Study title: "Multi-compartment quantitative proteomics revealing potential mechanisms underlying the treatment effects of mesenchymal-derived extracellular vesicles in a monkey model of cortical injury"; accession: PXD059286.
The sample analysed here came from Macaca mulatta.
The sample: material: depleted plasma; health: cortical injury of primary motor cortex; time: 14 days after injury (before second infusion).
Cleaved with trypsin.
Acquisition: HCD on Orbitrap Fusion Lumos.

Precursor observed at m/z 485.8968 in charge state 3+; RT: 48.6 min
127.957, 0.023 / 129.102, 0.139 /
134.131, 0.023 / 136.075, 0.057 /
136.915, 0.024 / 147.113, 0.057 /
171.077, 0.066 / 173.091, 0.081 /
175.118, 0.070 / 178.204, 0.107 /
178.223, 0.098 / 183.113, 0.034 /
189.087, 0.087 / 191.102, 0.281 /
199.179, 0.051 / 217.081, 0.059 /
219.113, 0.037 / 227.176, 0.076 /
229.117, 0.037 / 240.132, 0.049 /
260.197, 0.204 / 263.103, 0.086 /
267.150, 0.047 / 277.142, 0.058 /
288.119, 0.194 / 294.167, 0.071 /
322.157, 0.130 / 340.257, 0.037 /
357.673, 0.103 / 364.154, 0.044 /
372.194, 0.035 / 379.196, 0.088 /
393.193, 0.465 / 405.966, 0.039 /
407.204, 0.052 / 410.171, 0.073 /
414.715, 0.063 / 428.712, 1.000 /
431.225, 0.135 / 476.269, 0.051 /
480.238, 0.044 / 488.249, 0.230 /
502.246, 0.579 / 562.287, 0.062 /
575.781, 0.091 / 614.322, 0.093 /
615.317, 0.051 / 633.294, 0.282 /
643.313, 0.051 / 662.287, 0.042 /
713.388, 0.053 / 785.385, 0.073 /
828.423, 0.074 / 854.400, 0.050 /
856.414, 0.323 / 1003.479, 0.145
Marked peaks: 191.102 is y2, 294.167 is b2, 431.225 is b3, 643.313 is b5, 322.157 is b5(2+), 357.673 is b6(2+), 785.385 is b7, 393.193 is b7(2+), 856.414 is b8, 428.712 is b8(2+), 1003.479 is b9, 502.246 is b9(2+), 575.781 is b10(2+), 633.294 is b11(2+), 173.091 is y2-H2O, 288.119 is y3-H2O, 277.142 is b2-NH3, 828.423 is a8, 189.087 is internal-DT-CO, 217.081 is internal-DT, 219.113 is internal-AF, 263.103 is internal-FD, 410.171 is internal-FFD
Peptide: HRHPDAAAFFDTA (99%)
Mods: none
Chemical formula: C65H90N20O19
Calculated monoisotopic mass: 1454.6691 Da
Error: -0.4 ppm
Share of listed intensity explained: 67%
Bonds covered: 9 of 12
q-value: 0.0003
Measured neutral mass: 1454.669 Da